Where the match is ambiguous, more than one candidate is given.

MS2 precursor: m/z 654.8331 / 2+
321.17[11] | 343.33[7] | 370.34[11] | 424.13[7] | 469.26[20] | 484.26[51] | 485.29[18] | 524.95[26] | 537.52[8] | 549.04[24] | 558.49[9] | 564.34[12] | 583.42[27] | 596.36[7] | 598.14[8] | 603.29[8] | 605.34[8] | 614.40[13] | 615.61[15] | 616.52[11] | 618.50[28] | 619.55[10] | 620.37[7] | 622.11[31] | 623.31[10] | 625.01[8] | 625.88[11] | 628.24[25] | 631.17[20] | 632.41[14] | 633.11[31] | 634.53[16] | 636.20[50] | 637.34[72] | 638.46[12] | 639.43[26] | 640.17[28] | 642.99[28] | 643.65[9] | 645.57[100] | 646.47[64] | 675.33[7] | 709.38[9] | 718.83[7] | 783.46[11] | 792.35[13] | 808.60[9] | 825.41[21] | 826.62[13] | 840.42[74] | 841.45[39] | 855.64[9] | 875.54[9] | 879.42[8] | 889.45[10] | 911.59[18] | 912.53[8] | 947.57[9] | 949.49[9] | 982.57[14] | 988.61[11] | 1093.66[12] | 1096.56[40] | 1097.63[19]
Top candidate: LVNAAGEAVYC(pam)K
ID confidence: leaning
Precursor neutral mass: 1307.652 Da
What each peak is: y2 at 321.17, a4 at 370.34, b5 at 469.26, y3 at 484.26, y3 M+1 at 485.29, y10++ at 549.04, y4 at 583.42, y5-H2O at 636.20, b7-H2O or y5-NH3 at 637.34, p-H2O++ at 645.57, b8-NH3 at 709.38, y6 at 783.46, b9 at 825.41, y7 at 840.42, y7 M+1 at 841.45, y8 at 911.59, y8 M+1 at 912.53, y9 at 982.57, b10 at 988.61, y10 at 1096.56, y10 M+1 at 1097.63

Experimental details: The sample analysed here came from Canis lupus familiaris. For digestion, trypsin was used. Tandem mass spectra were obtained on LTQ Orbitrap Elite by means of CID fragmentation. Expect fragment mass errors of up to 0.5 m/z.